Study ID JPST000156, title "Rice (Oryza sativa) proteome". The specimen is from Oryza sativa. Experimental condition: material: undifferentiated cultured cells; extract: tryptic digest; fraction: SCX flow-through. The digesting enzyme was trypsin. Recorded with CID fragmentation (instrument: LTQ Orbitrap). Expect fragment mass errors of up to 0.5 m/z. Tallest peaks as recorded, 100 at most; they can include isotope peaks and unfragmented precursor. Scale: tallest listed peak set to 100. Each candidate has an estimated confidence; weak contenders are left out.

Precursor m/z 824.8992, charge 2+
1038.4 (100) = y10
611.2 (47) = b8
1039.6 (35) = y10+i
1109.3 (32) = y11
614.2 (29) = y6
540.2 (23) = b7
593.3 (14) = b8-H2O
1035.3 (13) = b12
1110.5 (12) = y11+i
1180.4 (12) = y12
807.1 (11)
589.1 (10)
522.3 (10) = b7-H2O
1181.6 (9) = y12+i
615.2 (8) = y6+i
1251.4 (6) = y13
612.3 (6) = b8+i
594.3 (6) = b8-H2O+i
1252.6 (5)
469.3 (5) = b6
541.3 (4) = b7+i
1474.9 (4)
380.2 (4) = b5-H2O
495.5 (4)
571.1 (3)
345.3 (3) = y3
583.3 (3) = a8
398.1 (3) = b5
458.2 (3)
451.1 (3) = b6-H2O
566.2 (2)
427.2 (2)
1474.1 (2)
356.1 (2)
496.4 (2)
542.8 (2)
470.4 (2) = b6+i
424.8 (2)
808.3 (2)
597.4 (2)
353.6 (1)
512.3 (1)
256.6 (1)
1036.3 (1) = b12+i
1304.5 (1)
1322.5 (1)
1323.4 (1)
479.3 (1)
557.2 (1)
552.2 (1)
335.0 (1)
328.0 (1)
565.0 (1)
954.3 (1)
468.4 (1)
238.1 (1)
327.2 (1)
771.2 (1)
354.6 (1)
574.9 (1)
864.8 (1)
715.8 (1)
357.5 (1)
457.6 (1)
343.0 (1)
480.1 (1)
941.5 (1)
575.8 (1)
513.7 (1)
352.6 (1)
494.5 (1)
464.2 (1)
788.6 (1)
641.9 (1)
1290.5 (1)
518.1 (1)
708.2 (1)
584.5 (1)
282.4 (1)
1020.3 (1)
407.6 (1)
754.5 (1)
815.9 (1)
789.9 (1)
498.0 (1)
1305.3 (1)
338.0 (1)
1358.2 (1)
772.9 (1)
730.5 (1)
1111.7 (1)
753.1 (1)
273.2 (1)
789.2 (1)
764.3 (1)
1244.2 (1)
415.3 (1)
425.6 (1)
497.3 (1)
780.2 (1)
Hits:
- PSAAAAAAPDPDGPDAVR - near certain
Modifications: none
Chemical formula: C69H109N21O26
Theoretical neutral mass: 1647.7853 Da
Precursor error: -0.9 ppm
Intensity explained: 78%
Backbone bonds with an ion: 6 of 17
Protein match: Protein transport protein SEC23 (LOC_Os11g24560, A0A9K3Y8F5)
Protein positions: 5-22
Taxon: Oryza sativa